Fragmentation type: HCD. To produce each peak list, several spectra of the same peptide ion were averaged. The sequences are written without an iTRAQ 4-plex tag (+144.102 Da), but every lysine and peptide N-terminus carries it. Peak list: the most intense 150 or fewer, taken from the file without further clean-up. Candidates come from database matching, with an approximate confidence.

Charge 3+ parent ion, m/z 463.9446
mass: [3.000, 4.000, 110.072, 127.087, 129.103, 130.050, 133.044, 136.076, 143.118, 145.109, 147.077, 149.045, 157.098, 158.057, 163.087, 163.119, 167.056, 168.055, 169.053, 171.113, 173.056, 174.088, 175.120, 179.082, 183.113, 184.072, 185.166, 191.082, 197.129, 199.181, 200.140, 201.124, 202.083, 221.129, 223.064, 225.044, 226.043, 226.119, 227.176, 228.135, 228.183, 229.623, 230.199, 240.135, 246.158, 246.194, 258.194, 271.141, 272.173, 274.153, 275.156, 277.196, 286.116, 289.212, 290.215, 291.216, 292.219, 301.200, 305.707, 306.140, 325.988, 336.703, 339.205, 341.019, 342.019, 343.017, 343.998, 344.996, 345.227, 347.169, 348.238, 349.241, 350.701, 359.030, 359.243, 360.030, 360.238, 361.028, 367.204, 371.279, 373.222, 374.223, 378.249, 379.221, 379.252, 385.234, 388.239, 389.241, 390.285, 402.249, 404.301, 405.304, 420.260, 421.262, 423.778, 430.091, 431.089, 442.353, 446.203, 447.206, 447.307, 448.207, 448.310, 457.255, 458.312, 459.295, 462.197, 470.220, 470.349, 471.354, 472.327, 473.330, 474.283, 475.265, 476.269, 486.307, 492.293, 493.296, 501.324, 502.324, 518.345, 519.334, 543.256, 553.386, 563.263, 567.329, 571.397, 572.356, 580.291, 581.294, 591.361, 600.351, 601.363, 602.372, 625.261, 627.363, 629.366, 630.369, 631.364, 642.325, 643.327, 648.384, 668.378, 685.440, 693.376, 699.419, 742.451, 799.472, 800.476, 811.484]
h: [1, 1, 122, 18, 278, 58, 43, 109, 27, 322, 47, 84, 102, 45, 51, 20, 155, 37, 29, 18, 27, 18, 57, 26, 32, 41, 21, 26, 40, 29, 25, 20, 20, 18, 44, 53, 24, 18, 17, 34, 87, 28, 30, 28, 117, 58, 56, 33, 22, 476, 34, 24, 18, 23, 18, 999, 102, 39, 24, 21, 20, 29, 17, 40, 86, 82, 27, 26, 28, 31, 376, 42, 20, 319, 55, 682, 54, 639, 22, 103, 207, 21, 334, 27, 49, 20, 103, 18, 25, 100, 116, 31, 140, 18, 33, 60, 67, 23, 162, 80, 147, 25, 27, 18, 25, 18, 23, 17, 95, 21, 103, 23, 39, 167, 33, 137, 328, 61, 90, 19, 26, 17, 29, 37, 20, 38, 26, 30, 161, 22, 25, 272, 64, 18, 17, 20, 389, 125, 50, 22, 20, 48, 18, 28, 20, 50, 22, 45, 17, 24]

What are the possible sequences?
ELIEIGVNSK
Probability: 0.99

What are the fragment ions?
y1 291.216 | b1 274.153 | b4 629.366 | y2 378.249 | y3 492.293 | tag ion 145.109 | y3-NH3 475.265 | b4 M+1 630.369 | a1 246.158 | a3 472.327 | y1 M+1 292.219 | a4 601.363 | y3 M+1 493.296 | a2 359.243 | y2-H2O 360.238 | b4 M+2 631.364 | y2 M+1 379.252 | y5 648.384 | b6 799.472 | y3-H2O 474.283 | b1 M+1 275.156 | y3-NH3 M+1 476.269 | internal GVN 271.141 | y4 591.361 | a3 M+1 473.330 | b5 742.451 | a4 M+1 602.372 | b6 M+1 800.476

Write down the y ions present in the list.
y1, y2, y3, y4 and y5.

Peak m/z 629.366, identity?
You are looking at b4 at m/z 629.366, which corresponds to the first 4 residues (ELIE), charge 1+.

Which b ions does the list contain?
b1, b4, b5 and b6.